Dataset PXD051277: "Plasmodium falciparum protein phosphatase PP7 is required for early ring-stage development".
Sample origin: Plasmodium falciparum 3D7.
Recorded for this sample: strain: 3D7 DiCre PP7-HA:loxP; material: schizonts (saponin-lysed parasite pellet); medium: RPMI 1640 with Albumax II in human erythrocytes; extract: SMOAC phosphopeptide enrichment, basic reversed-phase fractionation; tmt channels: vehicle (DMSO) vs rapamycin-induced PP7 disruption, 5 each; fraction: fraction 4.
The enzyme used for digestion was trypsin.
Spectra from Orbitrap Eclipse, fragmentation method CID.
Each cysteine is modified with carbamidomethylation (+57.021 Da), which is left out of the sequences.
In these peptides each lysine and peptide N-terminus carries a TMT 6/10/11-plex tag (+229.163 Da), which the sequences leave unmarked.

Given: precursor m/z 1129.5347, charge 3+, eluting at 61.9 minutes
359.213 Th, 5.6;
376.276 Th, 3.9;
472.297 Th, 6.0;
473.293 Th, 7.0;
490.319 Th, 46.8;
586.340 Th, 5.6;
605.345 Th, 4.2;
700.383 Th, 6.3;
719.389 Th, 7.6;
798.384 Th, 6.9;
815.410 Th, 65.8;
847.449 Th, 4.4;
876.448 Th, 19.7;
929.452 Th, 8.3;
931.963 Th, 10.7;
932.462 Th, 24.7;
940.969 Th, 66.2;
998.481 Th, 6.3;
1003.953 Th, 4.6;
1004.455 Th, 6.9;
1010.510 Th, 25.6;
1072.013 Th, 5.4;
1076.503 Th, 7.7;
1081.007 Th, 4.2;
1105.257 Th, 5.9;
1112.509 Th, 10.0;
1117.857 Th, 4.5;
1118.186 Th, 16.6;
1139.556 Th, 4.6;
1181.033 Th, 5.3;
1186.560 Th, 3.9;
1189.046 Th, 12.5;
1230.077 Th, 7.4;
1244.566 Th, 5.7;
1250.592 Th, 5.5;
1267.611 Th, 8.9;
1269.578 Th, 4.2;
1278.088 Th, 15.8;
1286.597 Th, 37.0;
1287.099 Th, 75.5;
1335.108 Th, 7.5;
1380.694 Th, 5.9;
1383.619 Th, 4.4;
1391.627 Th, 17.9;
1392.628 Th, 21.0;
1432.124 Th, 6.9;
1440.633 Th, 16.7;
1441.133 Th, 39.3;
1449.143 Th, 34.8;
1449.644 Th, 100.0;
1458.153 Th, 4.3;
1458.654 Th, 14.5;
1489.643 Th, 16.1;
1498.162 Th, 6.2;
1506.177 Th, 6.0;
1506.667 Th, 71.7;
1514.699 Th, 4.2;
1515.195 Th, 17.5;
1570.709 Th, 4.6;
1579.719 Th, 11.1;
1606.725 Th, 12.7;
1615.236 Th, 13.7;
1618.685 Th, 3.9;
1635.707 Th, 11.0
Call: ELNNDNSNNFDESQRIQEYQNDNK - 0.99
PTMs: only the fixed ones
Elemental formula: C134[13C]8H218N40[15N]2O54
Mass error: +0.3 ppm
Protein: Calcium-dependent protein kinase 7 (PF3D7_1123100, Q8IID2)
Residues: 1068-1091
Neutral mass: 3385.582 Da
Stretches of unproven order: S7-N9, S13-R15
Assigned peaks:
m/z 376.276: y_1
m/z 490.319: y_2
m/z 605.345: y_3
m/z 719.389: y_4
m/z 847.449: y_5
m/z 1010.510: y_6
m/z 1139.556: y_7
m/z 1267.611: y_8
m/z 1380.694: y_9
m/z 876.448: y_12^2+
m/z 940.969: y_13^2+
m/z 998.481: y_14^2+
m/z 1072.013: y_15^2+
m/z 1286.597: y_19^2+
m/z 1458.153: y_22^2+
m/z 1514.699: y_23^2+
m/z 359.213: b_1
m/z 472.297: b_2
m/z 586.340: b_3
m/z 700.383: b_4
m/z 815.410: b_5
m/z 929.452: b_6
m/z 1244.566: b_9
m/z 1391.627: b_10
m/z 1506.667: b_11
m/z 1635.707: b_12
m/z 1003.953: b_15^2+
m/z 1189.046: b_18^2+
m/z 1449.143: b_22^2+
m/z 473.293: y_2-NH3
m/z 1250.592: y_8-NH3
m/z 931.963: y_13-H2O^2+
m/z 932.462: y_13-NH3^2+
m/z 1278.088: y_19-NH3^2+
m/z 1335.108: y_20-H2O^2+
m/z 1392.628: y_21-NH3^2+
m/z 1449.644: y_22-NH3^2+
m/z 798.384: b_5-NH3
m/z 1112.509: b_8-H2O
m/z 1489.643: b_11-NH3
m/z 1618.685: b_12-NH3
m/z 1440.633: b_22-NH3^2+
m/z 1004.455: b_15^2+ isotope
m/z 1287.099: y_19^2+ isotope
m/z 1441.133: b_22-NH3^2+ isotope
m/z 1458.654: y_22^2+ isotope